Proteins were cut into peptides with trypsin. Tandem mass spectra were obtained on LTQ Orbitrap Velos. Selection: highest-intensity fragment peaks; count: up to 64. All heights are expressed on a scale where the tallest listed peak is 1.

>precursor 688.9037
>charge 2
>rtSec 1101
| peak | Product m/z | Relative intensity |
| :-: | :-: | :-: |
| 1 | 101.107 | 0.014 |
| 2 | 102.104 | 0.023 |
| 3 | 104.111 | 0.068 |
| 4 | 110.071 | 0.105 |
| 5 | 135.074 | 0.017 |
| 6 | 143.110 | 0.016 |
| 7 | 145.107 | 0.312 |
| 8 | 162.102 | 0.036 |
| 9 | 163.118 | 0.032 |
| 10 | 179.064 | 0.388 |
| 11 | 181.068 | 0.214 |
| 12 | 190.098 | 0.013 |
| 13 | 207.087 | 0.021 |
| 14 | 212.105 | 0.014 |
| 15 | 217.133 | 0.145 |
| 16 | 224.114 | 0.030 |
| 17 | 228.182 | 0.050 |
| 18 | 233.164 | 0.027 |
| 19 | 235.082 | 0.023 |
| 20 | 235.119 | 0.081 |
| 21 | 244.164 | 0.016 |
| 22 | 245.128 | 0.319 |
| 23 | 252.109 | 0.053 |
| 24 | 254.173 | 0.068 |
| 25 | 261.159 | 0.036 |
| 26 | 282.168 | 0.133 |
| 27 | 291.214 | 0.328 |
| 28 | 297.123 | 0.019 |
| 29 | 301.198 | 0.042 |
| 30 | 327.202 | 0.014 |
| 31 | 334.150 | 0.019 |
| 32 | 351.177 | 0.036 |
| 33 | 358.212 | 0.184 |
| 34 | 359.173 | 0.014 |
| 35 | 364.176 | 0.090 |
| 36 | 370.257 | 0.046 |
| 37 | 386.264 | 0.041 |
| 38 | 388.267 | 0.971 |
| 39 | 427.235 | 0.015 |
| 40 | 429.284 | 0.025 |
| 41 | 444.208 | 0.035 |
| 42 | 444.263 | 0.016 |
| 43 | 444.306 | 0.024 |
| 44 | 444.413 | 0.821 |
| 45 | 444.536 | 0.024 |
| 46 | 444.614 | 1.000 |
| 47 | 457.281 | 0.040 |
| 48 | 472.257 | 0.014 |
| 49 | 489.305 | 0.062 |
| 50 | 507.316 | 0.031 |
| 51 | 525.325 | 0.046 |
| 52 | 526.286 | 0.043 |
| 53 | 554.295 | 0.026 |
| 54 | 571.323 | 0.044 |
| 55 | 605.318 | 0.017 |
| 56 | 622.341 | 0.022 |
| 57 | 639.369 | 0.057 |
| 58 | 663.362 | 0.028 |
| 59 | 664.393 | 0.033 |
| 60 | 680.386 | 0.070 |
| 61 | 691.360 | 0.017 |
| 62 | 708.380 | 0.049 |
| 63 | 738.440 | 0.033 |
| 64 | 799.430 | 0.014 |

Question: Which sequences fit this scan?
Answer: (itraq4)-HPFIVNHPK(itraq4) - 0.99

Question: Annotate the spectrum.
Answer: {"110.071": "imm(H)", "145.107": "cleaved tag", "254.173": "a1", "282.168": "b1", "291.214": "y1", "327.202": "int(IVN)", "351.177": "int(VNH)", "358.212": "int(PFI)", "370.257": "y2-H2O", "388.267": "y2", "457.281": "int(PFIV)", "507.316": "y3-H2O", "525.325": "y3", "526.286": "b3", "571.323": "int(PFIVN)", "622.341": "y4-NH3", "639.369": "b4", "680.386": "p-NH3++", "708.380": "int(PFIVNH)", "738.440": "b5"}

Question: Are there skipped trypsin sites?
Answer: Missed cleavages: none.